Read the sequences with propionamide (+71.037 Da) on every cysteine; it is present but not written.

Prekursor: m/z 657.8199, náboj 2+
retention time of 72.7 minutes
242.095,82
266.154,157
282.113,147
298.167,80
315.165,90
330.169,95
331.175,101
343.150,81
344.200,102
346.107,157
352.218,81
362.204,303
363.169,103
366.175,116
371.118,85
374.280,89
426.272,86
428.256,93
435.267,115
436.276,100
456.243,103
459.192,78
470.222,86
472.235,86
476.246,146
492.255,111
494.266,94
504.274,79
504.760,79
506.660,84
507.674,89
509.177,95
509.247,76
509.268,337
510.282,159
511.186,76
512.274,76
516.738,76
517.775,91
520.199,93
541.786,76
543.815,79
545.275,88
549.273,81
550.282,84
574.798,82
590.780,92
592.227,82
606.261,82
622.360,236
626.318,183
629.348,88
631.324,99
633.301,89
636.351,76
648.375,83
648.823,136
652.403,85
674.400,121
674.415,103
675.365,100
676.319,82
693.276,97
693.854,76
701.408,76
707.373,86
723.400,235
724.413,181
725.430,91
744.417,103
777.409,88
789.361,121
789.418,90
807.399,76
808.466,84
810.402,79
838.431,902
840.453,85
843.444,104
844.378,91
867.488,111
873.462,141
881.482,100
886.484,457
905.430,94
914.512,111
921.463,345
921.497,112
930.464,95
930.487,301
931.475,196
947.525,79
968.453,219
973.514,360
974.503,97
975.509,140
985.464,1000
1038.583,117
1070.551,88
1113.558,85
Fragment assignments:
y3: 362.20
y4: 509.27
y5: 622.36
y6: 723.40
y7: 838.43
y8: 985.46
b3: 330.17
b5: 592.23
b6: 693.28
y8-64: 921.46
y8-17: 968.45
b4-18: 459.19
internal FNT: 363.17
Candidate: (+27.99)-STLM(+15.99)DTLFNTK
Confidence in the match: 0.70
Other contenders: S(+27.99)TLM(+15.99)DTLFNTK 0.10

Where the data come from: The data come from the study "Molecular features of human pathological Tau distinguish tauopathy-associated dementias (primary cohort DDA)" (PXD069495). Organism(s): Homo sapiens. Conditions of this sample: material: cerebral cortex; clinical group: Alzheimer disease; extract: sarkosyl-insoluble fraction. Peptides were generated by digestion with trypsin. The peptides were measured on timsTOF Pro.